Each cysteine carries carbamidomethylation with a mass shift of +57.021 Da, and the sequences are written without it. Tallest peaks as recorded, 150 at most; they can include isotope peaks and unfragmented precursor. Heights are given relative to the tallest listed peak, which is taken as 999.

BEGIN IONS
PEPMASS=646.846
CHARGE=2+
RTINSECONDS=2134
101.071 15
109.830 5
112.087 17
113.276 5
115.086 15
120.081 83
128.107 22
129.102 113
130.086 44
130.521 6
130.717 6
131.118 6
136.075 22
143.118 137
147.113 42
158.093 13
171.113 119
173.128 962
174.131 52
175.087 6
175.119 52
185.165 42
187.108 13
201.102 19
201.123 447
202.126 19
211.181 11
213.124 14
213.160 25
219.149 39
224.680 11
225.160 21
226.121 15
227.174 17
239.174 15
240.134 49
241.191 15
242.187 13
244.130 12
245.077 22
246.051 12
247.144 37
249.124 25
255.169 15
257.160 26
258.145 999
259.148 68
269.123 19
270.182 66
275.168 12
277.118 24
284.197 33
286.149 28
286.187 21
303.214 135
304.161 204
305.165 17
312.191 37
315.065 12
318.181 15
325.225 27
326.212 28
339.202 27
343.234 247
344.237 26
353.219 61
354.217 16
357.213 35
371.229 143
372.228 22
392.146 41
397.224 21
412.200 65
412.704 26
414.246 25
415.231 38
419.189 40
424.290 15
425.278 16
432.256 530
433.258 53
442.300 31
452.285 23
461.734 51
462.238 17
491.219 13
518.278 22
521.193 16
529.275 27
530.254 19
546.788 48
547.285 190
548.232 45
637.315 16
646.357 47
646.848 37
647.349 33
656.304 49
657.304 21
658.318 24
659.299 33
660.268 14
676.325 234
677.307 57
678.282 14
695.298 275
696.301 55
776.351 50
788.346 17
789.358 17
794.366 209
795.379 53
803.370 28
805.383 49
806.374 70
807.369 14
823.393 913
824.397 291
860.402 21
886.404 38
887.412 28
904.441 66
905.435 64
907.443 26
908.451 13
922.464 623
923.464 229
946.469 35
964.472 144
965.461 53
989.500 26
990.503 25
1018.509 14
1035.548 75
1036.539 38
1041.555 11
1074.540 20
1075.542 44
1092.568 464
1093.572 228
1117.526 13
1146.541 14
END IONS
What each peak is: 147.11 [y1]; 303.21 [y2]; 432.26 [y3]; 547.29 [y4]; 676.33 [y5]; 823.39 [y6]; 412.20 [y6(2+)]; 922.46 [y7]; 461.73 [y7(2+)]; 1035.55 [y8]; 518.28 [y8(2+)]; 1092.57 [y9]; 546.79 [y9(2+)]; 201.12 [b2]; 258.15 [b3]; 371.23 [b4]; 129.10 [y1-H2O]; 130.09 [y1-NH3]; 286.19 [y2-NH3]; 414.25 [y3-H2O]; 415.23 [y3-NH3]; 529.28 [y4-H2O]; 530.25 [y4-NH3]; 658.32 [y5-H2O]; 659.30 [y5-NH3]; 805.38 [y6-H2O]; 806.37 [y6-NH3]; 1075.54 [y9-NH3]; 240.13 [b3-H2O]; 353.22 [b4-H2O]; 452.29 [b5-H2O]; 173.13 [a2]; 343.23 [a4]; 646.85 [p(2+)]; 143.12 [int(LG-CO)]; 171.11 [int(LG)]; 185.17 [int(LV-CO)]; 213.16 [int(LV)]; 219.15 [int(VF-CO)]; 245.08 [int(ED)]; 247.14 [int(VF)]; 249.12 [int(FE-CO)]; 270.18 [int(GLV)]; 277.12 [int(FE)]; 284.20 [int(LGL)]; 286.15 [int(ER)]; 392.15 [int(FED)]; 112.09 [imm. R-NH3]; 120.08 [imm. F]; 174.13 [a2 isotope]; 202.13 [b2 isotope]; 259.15 [b3 isotope]; 344.24 [a4 isotope]; 372.23 [b4 isotope]; 412.70 [y6(2+) isotope]; 433.26 [y3 isotope]; 462.24 [y7(2+) isotope]; 647.35 [p(2+) isotope]; 824.40 [y6 isotope]; 923.46 [y7 isotope]; 1093.57 [y9 isotope]
Leading candidate: SLGLVFEDERK
Estimated confidence: 99%
Modifications: none | Elemental formula: C57H93N15O19 | Bond coverage: 9 of 10 | Measured neutral mass: 1291.677 Da

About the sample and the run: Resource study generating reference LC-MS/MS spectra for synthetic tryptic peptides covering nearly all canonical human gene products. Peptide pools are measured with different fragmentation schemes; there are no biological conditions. The sample: run type: standard. Fragmentation was carried out by HCD. Source: synthetic peptides.